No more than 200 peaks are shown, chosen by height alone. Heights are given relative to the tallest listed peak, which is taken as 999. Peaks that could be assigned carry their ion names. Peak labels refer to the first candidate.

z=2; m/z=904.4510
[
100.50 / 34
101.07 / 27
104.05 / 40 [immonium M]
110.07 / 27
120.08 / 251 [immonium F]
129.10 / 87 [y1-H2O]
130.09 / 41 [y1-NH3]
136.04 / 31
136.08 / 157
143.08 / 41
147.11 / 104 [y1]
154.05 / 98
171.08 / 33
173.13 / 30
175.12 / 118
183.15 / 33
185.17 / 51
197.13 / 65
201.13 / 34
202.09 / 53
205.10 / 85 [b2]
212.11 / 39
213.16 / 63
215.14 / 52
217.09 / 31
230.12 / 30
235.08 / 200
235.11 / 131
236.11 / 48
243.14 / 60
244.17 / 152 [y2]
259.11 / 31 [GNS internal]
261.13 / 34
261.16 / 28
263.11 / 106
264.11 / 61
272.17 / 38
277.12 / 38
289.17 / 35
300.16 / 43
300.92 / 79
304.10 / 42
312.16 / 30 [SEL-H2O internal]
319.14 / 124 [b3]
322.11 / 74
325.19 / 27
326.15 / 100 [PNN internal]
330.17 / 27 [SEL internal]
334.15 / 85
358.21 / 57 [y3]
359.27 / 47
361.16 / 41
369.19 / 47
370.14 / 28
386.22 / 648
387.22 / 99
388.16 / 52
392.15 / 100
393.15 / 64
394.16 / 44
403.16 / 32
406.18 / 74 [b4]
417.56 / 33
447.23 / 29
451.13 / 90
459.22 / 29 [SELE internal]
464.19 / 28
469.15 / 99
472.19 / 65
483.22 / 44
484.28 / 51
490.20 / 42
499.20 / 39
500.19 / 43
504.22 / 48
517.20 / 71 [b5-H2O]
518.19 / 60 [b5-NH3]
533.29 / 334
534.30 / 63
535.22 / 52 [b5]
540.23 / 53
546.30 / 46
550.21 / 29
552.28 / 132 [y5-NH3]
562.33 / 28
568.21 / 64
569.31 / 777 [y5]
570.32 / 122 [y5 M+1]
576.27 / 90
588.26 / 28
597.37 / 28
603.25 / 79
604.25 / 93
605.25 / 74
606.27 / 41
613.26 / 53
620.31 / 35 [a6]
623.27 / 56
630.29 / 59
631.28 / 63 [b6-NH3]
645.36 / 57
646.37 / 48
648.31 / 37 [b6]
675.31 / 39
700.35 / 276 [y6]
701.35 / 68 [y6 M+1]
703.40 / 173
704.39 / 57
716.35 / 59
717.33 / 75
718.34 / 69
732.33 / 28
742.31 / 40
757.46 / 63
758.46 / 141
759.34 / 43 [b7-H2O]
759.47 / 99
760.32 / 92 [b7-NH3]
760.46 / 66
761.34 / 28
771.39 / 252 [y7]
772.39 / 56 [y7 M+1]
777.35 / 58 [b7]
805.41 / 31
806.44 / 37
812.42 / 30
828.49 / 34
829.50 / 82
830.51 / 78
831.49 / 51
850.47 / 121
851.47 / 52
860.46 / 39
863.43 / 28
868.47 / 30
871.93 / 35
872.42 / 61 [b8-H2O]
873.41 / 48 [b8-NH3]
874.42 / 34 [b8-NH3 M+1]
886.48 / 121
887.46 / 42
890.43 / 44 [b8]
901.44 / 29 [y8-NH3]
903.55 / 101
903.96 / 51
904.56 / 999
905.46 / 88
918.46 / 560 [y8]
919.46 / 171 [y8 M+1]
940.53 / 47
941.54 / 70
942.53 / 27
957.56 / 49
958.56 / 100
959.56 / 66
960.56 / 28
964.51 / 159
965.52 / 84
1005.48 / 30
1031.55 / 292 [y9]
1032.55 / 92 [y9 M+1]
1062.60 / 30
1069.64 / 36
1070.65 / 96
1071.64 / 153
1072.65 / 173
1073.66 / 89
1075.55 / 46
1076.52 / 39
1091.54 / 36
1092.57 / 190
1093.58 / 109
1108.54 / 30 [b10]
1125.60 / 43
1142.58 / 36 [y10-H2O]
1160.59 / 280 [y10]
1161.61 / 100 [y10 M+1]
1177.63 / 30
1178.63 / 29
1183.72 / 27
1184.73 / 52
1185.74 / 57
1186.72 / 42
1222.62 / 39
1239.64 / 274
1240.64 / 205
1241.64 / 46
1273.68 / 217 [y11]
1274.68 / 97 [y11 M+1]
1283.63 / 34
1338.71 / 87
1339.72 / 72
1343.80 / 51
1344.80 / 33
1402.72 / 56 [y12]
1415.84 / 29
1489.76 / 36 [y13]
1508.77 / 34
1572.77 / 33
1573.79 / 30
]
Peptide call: FGNSELEIFAMPNNPK
Confidence in the match: 99%
Mods: none; Calculated mass: 1806.8611 Da; Error: +14.6 ppm; Bonds covered: 13 of 15; Species: Carnobacterium maltaromaticum; Precursor neutral mass: 1806.887 Da; Residues whose order the peaks leave open: F1-G2, P12-N13

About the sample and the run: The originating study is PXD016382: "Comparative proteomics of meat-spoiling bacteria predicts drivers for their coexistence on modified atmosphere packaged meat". Digestion enzyme: trypsin. The peptide ions were fragmented by HCD; the mass spectrometer was Q Exactive HF-X.